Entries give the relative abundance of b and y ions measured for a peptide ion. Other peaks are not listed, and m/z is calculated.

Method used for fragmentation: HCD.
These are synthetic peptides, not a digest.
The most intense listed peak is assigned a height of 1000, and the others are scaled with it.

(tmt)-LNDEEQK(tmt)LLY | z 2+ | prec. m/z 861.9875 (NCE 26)
* mass=343.254; h=100; ann=b1
* mass=457.297; h=30; ann=b2
* mass=572.324; h=200; ann=b3
* mass=658.367; h=140; ann=b7++
* mass=701.367; h=40; ann=b4
* mass=714.909; h=370; ann=b8++
* mass=765.507; h=40; ann=y4
* mass=771.451; h=1000; ann=b9++
* mass=830.409; h=90; ann=b5
* mass=893.566; h=70; ann=y5
* mass=958.468; h=40; ann=b6
* mass=1022.608; h=40; ann=y6
* mass=1151.651; h=180; ann=y7
* mass=1266.678; h=40; ann=y8
* mass=1380.721; h=70; ann=y9

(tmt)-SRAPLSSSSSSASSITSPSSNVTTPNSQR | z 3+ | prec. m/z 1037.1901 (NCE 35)
* mass=175.119; h=230; ann=y1
* mass=390.210; h=60; ann=y3
* mass=473.303; h=80; ann=b2
* mass=595.322; h=150; ann=b10++
* mass=601.305; h=470; ann=y5
* mass=638.838; h=330; ann=b11++
* mass=644.318; h=60; ann=y12++
* mass=674.357; h=240; ann=b12++
* mass=702.353; h=200; ann=y6
* mass=717.873; h=520; ann=b13++
* mass=761.389; h=680; ann=b14++
* mass=803.401; h=590; ann=y7
* mass=817.931; h=170; ann=b15++
* mass=868.455; h=160; ann=b16++
* mass=902.469; h=150; ann=y8
* mass=911.971; h=100; ann=b17++
* mass=928.541; h=60; ann=b7
* mass=1016.512; h=240; ann=y9
* mass=1103.544; h=190; ann=y10
* mass=1104.551; h=170; ann=b21++
* mass=1190.576; h=180; ann=y11
* mass=1287.629; h=1000; ann=y12
* mass=1374.661; h=360; ann=y13
* mass=1475.708; h=510; ann=y14
* mass=1521.771; h=120; ann=b14
* mass=1588.792; h=100; ann=y15

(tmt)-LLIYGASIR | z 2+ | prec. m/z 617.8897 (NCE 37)
* mass=175.119; h=1000; ann=y1
* mass=288.203; h=100; ann=y2
* mass=343.254; h=930; ann=b1
* mass=375.235; h=60; ann=y3
* mass=446.272; h=40; ann=y4
* mass=456.338; h=860; ann=b2
* mass=503.294; h=220; ann=y5
* mass=569.422; h=800; ann=b3
* mass=666.357; h=500; ann=y6
* mass=732.486; h=310; ann=b4
* mass=779.441; h=540; ann=y7
* mass=789.507; h=510; ann=b5
* mass=860.544; h=420; ann=b6
* mass=892.525; h=960; ann=y8
* mass=947.576; h=500; ann=b7

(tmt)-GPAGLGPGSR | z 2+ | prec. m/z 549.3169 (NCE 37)
* mass=175.119; h=490; ann=y1
* mass=262.151; h=40; ann=y2
* mass=287.192; h=480; ann=b1
* mass=319.172; h=30; ann=y3
* mass=384.244; h=40; ann=b2
* mass=406.225; h=40; ann=y9++
* mass=416.225; h=140; ann=y4
* mass=455.282; h=150; ann=b3
* mass=473.247; h=190; ann=y5
* mass=512.303; h=470; ann=b4
* mass=586.331; h=60; ann=y6
* mass=625.387; h=600; ann=b5
* mass=643.352; h=180; ann=y7
* mass=682.409; h=1000; ann=b6
* mass=714.389; h=90; ann=y8
* mass=811.442; h=530; ann=y9
* mass=836.483; h=170; ann=b8

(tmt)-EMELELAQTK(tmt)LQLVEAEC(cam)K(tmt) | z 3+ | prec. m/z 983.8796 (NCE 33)
* mass=359.213; h=500; ann=b1
* mass=376.276; h=500; ann=y1
* mass=536.306; h=750; ann=y2
* mass=619.296; h=500; ann=b3
* mass=665.349; h=250; ann=y3
* mass=732.380; h=250; ann=b4
* mass=736.386; h=750; ann=y4
* mass=816.458; h=1000; ann=b10++
* mass=838.495; h=250; ann=y10++
* mass=861.423; h=500; ann=b5
* mass=865.429; h=750; ann=y5
* mass=873.000; h=1000; ann=b11++
* mass=889.018; h=250; ann=y11++
* mass=937.029; h=1000; ann=b12++
* mass=953.048; h=500; ann=y12++
* mass=964.497; h=750; ann=y6
* mass=974.507; h=500; ann=b6
* mass=988.566; h=500; ann=y13++
* mass=993.571; h=1000; ann=b13++
* mass=1043.105; h=750; ann=b14++
* mass=1045.108; h=250; ann=y14++
* mass=1077.581; h=250; ann=y7
* mass=1107.626; h=250; ann=b15++
* mass=1205.640; h=250; ann=y8
* mass=1296.213; h=250; ann=y18++

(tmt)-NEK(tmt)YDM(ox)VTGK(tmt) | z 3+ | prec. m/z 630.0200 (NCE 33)
* mass=344.213; h=22; ann=b1
* mass=376.276; h=33; ann=y1
* mass=415.760; h=44; ann=b3++
* mass=433.297; h=99; ann=y2
* mass=473.256; h=33; ann=b2
* mass=497.292; h=55; ann=b4++
* mass=534.345; h=165; ann=y3
* mass=554.806; h=1000; ann=b5++
* mass=628.323; h=88; ann=b6++
* mass=633.413; h=55; ann=y4
* mass=677.857; h=77; ann=b7++
* mass=708.402; h=33; ann=y8++
* mass=728.381; h=33; ann=b8++
* mass=772.923; h=22; ann=y9++
* mass=780.449; h=99; ann=y5

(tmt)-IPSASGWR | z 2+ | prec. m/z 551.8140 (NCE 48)
* mass=175.119; h=940; ann=y1
* mass=343.254; h=1000; ann=b1
* mass=361.198; h=90; ann=y2
* mass=418.220; h=110; ann=y3
* mass=440.307; h=40; ann=b2
* mass=505.252; h=80; ann=y4
* mass=527.339; h=180; ann=b3
* mass=576.289; h=110; ann=y5
* mass=598.376; h=110; ann=b4
* mass=663.321; h=140; ann=y6
* mass=685.408; h=100; ann=b5
* mass=760.374; h=600; ann=y7

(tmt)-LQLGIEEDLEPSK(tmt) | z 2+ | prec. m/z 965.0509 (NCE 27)
* mass=343.254; h=240; ann=b1
* mass=376.276; h=160; ann=y1
* mass=463.308; h=30; ann=y2
* mass=471.313; h=260; ann=b2
* mass=560.361; h=1000; ann=y3
* mass=584.397; h=240; ann=b3
* mass=641.418; h=110; ann=b4
* mass=689.403; h=110; ann=y4
* mass=754.502; h=160; ann=b5
* mass=793.927; h=30; ann=y12++
* mass=802.487; h=320; ann=y5
* mass=883.545; h=130; ann=b6
* mass=917.514; h=90; ann=y6
* mass=1012.588; h=80; ann=b7
* mass=1046.557; h=80; ann=y7
* mass=1127.615; h=220; ann=b8
* mass=1175.599; h=90; ann=y8
* mass=1240.699; h=50; ann=b9
* mass=1288.683; h=20; ann=y9
* mass=1345.705; h=80; ann=y10
* mass=1369.741; h=240; ann=b10
* mass=1458.789; h=40; ann=y11
* mass=1586.848; h=30; ann=y12

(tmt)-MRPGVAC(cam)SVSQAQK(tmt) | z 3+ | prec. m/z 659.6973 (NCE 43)
* mass=259.160; h=30; ann=b2++
* mass=336.197; h=70; ann=b4++
* mass=361.211; h=110; ann=b1
* mass=376.276; h=1000; ann=y1
* mass=385.731; h=70; ann=b5++
* mass=421.249; h=110; ann=b6++
* mass=501.265; h=420; ann=b7++
* mass=504.334; h=650; ann=y2
* mass=517.312; h=180; ann=b2
* mass=544.781; h=540; ann=b8++
* mass=575.371; h=890; ann=y3
* mass=594.315; h=260; ann=b9++
* mass=637.831; h=220; ann=b10++
* mass=701.860; h=140; ann=b11++
* mass=703.430; h=180; ann=y4
* mass=770.454; h=80; ann=b5
* mass=790.462; h=590; ann=y5
* mass=801.408; h=40; ann=b13++
* mass=841.492; h=70; ann=b6
* mass=889.530; h=60; ann=y6
* mass=976.562; h=30; ann=y7
* mass=1001.522; h=70; ann=b7
* mass=1088.554; h=160; ann=b8
* mass=1187.623; h=50; ann=b9
* mass=1274.655; h=60; ann=b10